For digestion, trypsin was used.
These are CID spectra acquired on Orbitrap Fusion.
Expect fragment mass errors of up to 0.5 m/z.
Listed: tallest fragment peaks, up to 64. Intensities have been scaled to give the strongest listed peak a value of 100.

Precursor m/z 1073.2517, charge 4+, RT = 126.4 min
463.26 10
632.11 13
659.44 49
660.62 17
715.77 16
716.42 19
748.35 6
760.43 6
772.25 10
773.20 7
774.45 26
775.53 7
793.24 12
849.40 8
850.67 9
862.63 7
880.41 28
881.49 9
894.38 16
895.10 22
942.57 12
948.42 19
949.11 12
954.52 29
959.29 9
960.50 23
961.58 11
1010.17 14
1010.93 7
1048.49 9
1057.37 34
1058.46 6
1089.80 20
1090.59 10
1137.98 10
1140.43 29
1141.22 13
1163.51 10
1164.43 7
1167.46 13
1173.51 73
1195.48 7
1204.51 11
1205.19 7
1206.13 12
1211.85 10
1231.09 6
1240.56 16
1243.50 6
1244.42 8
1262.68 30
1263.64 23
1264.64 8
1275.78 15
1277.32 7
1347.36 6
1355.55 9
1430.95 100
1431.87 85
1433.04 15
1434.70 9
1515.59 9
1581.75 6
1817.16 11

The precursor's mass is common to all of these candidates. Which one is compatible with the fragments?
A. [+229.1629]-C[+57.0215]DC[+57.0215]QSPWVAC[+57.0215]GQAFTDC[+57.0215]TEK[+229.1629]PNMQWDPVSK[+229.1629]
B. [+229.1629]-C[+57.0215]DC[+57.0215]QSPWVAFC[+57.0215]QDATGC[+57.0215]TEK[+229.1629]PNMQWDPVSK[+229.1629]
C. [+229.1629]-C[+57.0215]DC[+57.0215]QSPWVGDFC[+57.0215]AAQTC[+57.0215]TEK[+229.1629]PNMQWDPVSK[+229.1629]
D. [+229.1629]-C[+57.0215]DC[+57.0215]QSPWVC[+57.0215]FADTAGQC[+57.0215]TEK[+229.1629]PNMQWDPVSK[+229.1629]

[+229.1629]-C[+57.0215]DC[+57.0215]QSPWVGDFC[+57.0215]AAQTC[+57.0215]TEK[+229.1629]PNMQWDPVSK[+229.1629], candidate C.

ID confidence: 0.99
Annotation: 463.26 (y2); 659.44 (y4); 660.62 (y4 M+1); 760.43 (y15^3); 774.45 (y5); 775.53 (y5 M+1); 793.24 (b4); 850.67 (y18^3); 880.41 (b5); 881.49 (b5 M+1); 942.57 (y6-18 or b14^2); 960.50 (y6); 961.58 (y6 M+1); 1057.37 (b16^2); 1089.80 (y14^2); 1140.43 (y15^2); 1163.51 (b7); 1164.43 (b7 M+1); 1204.51 (y16^2); 1262.68 (b8); 1263.64 (b8 M+1); 1355.55 (y19^2); 1430.95 (b20^2 or y10); 1434.70 (b10); 1581.75 (b11)